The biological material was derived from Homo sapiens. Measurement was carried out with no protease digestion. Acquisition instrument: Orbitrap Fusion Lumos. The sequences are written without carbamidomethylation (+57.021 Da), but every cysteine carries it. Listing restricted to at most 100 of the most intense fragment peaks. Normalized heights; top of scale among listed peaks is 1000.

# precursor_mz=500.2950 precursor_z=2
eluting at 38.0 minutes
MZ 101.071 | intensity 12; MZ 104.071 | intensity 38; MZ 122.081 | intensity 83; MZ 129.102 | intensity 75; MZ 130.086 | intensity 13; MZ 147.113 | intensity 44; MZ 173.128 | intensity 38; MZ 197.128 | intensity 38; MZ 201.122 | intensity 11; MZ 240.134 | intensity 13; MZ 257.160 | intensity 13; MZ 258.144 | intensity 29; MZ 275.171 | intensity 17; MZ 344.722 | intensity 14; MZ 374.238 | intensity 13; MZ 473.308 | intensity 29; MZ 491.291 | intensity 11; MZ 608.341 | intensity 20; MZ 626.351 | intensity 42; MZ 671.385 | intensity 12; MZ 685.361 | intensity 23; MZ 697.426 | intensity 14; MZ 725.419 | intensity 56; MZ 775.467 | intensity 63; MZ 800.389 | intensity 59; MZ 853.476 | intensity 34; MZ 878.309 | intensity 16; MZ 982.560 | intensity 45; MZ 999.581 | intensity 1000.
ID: (pyro)-QLSSKVVQK
Match confidence: 0.99
Elemental formula: C44H78N12O14
Monoisotopic mass: 998.5760 Da
Error: -0.6 ppm
Bonds covered: 6 of 8
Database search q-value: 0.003
Protein's organism: Homo sapiens
Measured neutral mass: 998.575 Da
Residues the ladder does not order: Q1-L2, S4-K5
What each peak is:
Q immonium: 101.071
y1-H2O: 129.102
y1-NH3: 130.086
y1: 147.113
a2: 197.128
y2-H2O: 257.160
y2-NH3: 258.144
y2: 275.171
y6(2+): 344.722
y3: 374.238
y4: 473.308
precursor-H2O(2+): 491.291
b6-H2O: 608.341
b6: 626.351
a7: 697.426
b7: 725.419
y7: 775.467
b8: 853.476
precursor: 999.581